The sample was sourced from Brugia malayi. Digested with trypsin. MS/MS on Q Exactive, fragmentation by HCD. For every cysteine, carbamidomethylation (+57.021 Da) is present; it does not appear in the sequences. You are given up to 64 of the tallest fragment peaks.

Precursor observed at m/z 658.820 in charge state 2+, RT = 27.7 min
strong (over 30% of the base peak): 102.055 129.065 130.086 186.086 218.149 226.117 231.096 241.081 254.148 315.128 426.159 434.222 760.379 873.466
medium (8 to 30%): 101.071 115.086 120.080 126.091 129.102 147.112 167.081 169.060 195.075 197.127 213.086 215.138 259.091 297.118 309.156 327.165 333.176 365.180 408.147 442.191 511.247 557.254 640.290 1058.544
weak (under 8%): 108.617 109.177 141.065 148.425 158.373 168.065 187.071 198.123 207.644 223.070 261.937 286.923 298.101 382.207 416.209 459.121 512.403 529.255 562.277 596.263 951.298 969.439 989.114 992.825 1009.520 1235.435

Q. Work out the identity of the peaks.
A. 147.112 y1 +K; 218.149 y2 +A; 333.176 y3 +D; 434.222 y4 +T; 562.277 y5 +Q; 760.379 y7 +TP; 873.466 y8 +I; 1058.544 y10 +GQ; 259.091 b2 +EE; 557.254 b5 +GQI; 129.102 y1-H2O; 130.086 y1-NH3; 416.209 y4-H2O; 241.081 b2-H2O; 298.101 b3-H2O; 426.159 b4-H2O; 640.290 b6-H2O; 102.055 a1; 231.096 a2; 529.255 a5; 169.060 internal EG-H2O; 186.086 internal GQ; 187.071 internal EG; 197.127 internal IT-H2O; 198.123 internal PQ-CO; 215.138 internal IT; 226.117 internal PQ; 297.118 internal EGQ-H2O; 309.156 internal TPQ-H2O; 315.128 internal EGQ; 327.165 internal TPQ; 442.191 internal PQTD; 101.071 imm(Q)

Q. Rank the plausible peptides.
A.
1. EEGQITPQTDAK | very high

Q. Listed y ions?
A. y1, y2, y3, y4, y5, y7, y8 and y10.